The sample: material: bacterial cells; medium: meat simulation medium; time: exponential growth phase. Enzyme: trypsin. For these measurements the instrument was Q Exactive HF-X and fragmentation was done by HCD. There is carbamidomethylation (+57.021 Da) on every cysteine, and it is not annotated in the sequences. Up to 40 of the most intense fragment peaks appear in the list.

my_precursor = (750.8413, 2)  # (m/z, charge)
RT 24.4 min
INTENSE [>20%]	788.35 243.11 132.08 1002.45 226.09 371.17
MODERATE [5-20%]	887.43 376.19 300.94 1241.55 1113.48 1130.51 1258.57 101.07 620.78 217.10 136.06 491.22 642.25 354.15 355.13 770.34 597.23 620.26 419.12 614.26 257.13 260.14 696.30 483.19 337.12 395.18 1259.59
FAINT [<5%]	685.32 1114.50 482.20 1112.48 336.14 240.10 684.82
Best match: NQQQDVPAEDGGDK
Estimated confidence: 0.99
Mods: none
Calculated mass: 1499.6488 Da
Matched intensity: 75%
Bonds covered: 8 of 13
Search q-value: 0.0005
Measured neutral mass: 1499.668 Da
Termini: one end was not made by the enzyme
Peaks accounted for: 101.07 imm Q, 226.09 b2-17, 243.11 b2, 257.13 internal QQ, 354.15 b3-17, 371.17 b3, 376.19 y4, 482.20 b4-17, 491.22 y5, 597.23 b5-17, 614.26 b5, 620.26 y6, 620.78 y12-18^2+, 684.82 y13-18^2+, 685.32 y13-18^2+ iso1, 696.30 b6-17, 770.34 y8-18, 788.35 y8, 887.43 y9, 1002.45 y10, 1112.48 y11-18, 1113.48 y11-17, 1130.51 y11, 1241.55 y12-17, 1258.57 y12